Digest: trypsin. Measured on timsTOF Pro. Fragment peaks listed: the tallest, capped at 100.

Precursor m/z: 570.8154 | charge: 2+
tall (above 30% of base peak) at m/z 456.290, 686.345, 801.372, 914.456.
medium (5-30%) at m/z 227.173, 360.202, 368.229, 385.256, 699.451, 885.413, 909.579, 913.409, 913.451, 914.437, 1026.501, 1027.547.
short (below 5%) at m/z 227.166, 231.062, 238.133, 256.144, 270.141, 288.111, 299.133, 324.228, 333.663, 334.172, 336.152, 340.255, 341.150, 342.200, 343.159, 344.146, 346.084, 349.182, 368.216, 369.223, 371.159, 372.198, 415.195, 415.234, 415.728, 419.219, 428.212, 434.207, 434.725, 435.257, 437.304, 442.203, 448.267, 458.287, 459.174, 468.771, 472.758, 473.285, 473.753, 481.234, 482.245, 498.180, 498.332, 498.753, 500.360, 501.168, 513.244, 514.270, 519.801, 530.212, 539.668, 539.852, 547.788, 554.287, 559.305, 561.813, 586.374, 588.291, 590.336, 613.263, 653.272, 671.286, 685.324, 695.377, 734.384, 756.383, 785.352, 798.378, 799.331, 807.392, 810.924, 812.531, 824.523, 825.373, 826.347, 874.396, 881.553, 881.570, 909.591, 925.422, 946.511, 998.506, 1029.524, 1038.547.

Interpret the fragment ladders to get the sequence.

The precursor is at m/z 570.8154, its charge is 2+, and its neutral mass is 1139.616 Da.

Starting from water plus a proton (19.018), the y series reads from the C-terminus:
y ion 385.256: +366.238 = residues not identified by this step
y ion 456.290: +71.034 = A
y ion 686.345: +230.055 = possibly D + D
y ion 801.372: +115.027 = D
y ion 914.456: +113.084 = L/I
y ion 1027.547: +113.091 = L/I
Difference between MH+ and the last y ion: 113.08 = L/I

b ions, from the N-terminus, starting at a proton (1.007):
b2 227.173: +226.166 = possibly L/I + L/I
b3 340.255: +113.082 = L/I
b ion 756.383: +416.128 = residues not identified by this step
Delta (MH+ - H2O - last b): 366.23 = residues not identified by this step

These singly charged ions give only part of the sequence: LLLD[gap 230.055]A[gap 366.238]. Any L could be I.

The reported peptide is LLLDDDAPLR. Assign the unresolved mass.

DD weighs 230.054, for the gap of 230.055.
PLR weighs 366.238, for the gap of 366.238.
Its calculated mass is 1139.619 Da, and the precursor gives 1139.616.

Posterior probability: 0.99
Marked peaks:
  227.173 b2+
  231.062 internal-DD
  340.255 b3+
  342.200 internal-LLD
  344.146 internal-LDD
  346.084 internal-DDD
  368.229 y3-NH3+
  385.256 y3+
  456.290 y4+
  459.174 internal-LDDD
  514.270 y9++
  554.287 y5-NH3+
  561.813 precursor-H2O++
  686.345 y6+
  756.383 b7+
  801.372 y7+
  914.456 y8+
  1027.547 y9+